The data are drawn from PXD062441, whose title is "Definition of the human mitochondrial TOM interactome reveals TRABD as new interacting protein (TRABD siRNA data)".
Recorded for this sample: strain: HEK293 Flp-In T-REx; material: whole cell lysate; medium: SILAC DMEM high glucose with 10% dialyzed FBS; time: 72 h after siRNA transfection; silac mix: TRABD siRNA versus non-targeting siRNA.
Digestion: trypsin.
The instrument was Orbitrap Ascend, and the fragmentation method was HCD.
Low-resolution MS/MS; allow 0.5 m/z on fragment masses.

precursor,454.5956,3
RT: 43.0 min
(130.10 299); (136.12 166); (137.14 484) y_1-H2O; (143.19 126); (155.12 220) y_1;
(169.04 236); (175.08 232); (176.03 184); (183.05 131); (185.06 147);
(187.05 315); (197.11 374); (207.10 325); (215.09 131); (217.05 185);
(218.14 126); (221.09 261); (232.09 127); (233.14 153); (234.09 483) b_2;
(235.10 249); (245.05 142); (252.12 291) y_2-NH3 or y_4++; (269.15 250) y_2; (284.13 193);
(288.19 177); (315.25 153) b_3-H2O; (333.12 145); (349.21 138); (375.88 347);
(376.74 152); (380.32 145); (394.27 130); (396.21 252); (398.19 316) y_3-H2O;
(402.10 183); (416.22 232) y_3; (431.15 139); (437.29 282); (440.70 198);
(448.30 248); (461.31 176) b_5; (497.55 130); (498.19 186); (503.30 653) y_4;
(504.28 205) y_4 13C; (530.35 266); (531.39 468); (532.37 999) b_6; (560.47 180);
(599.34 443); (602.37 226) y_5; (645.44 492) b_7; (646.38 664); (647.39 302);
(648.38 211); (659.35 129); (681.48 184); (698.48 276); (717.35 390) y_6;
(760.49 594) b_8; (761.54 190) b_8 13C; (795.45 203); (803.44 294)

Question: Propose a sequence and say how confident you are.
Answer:
1. K(+8.01)PVAGALDVSFNK(+8.01), firm

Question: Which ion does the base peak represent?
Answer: The ion at m/z 532.37 is b_6, corresponding to the first 6 residues (KPVAGA), charge 1+.